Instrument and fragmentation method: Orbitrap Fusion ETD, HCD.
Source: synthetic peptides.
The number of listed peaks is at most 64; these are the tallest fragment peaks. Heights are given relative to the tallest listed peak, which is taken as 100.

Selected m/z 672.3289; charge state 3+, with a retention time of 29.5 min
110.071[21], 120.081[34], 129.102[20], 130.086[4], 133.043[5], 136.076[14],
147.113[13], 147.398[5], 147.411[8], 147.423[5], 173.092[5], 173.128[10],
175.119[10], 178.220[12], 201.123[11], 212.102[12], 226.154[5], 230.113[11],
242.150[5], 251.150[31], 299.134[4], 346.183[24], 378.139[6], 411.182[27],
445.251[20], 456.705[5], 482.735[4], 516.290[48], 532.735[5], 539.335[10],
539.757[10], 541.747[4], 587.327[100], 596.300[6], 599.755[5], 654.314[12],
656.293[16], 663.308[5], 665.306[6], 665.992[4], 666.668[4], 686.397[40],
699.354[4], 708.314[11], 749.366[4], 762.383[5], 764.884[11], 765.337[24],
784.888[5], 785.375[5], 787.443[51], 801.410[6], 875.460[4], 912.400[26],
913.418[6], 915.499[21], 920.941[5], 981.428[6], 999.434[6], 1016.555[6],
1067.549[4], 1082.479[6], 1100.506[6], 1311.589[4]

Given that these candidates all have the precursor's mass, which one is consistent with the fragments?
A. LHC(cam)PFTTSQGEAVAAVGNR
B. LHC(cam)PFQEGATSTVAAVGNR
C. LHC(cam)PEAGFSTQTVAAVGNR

The answer is LHC(cam)PEAGFSTQTVAAVGNR, option C. Tally of matched b and y ions: 10 for A, 13 for B and 18 for C.

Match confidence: very high
Ions assigned: y1 +R (175.12), y3 +GN (346.18), y4 +V (445.25), y5 +A (516.29), y6 +A (587.33), y7 +V (686.40), y8 +T (787.44), y9 +Q (915.50), y10 +T (1016.56), b2 +LH (251.15), b3 +C(cam) (411.18), b6 +PEA (708.31), b7 +G (765.34), b8 +F (912.40), b8 2+ (456.71), b9 +S (999.43), b12 2+ +TQT (665.31), b18 2+ (920.94), b9-H2O (981.43), b10-H2O (1082.48), b10-H2O 2+ (541.75), b12-H2O (1311.59), b12-H2O 2+ (656.29), internal-TV-CO (173.13), internal-TV (201.12), internal-TQ-H2O (212.10), internal-TQ (230.11), internal-VAA (242.15), imm(H) (110.07), imm(F) (120.08), imm(C(cam)) (133.04), b8 iso1 (913.42)